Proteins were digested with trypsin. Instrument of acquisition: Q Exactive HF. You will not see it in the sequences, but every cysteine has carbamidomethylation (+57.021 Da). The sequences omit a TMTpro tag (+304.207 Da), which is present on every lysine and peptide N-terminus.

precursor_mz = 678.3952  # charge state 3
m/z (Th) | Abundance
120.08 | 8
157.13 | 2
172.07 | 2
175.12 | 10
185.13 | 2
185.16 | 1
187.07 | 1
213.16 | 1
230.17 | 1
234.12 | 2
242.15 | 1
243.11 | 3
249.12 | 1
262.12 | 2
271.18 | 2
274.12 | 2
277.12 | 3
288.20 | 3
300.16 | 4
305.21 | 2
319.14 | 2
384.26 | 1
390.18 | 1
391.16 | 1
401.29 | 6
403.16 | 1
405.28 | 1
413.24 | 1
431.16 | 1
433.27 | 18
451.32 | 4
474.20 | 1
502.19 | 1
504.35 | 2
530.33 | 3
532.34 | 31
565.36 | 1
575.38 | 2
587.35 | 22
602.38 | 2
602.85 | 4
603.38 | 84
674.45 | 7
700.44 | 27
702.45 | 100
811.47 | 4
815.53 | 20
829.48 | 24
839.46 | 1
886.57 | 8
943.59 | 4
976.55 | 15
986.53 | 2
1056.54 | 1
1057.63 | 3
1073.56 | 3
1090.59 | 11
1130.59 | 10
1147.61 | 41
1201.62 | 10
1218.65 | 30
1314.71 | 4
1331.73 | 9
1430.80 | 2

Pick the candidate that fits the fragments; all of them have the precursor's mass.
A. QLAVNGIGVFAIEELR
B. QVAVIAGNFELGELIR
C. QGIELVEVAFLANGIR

QVAVIAGNFELGELIR, labeled B.

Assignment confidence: 99%
Fragment ions: Imm-F at 120.08, IA-CO internal at 157.13, GN internal at 172.07, y(1)+ at 175.12, IA internal at 185.13, VI-CO internal at 185.16, GE internal at 187.07, VI internal at 213.16, NF-CO internal at 234.12, IAG internal at 242.15, AGN internal at 243.11, FE-CO internal at 249.12, NF internal at 262.12, y(2)-NH3+ at 271.18, FE internal at 277.12, y(2)+ at 288.20, ELG internal at 300.16, intact tag at 305.21, GNF internal at 319.14, y(3)-NH3+ at 384.26, AGNF internal at 390.18, NFE internal at 391.16, y(3)+ at 401.29, a(1)+ at 405.28, LGEL internal at 413.24, b(1)+ at 433.27, a(2)+ at 504.35, y(4)+ at 530.33, b(2)+ at 532.34, a(3)+ at 575.38, y(5)+ at 587.35, b(3)+ at 603.38, a(4)+ at 674.45, y(6)+ at 700.44, b(4)+ at 702.45, y(7)-H2O+ at 811.47, b(5)+ at 815.53, y(7)+ at 829.48, b(6)+ at 886.57, b(7)+ at 943.59, y(8)+ at 976.55, b(8)+ at 1057.63, y(9)-NH3+ at 1073.56, y(9)+ at 1090.59, y(10)-NH3+ at 1130.59, y(10)+ at 1147.61, y(11)-NH3+ at 1201.62, y(11)+ at 1218.65, y(12)-NH3+ at 1314.71, y(12)+ at 1331.73, y(13)+ at 1430.80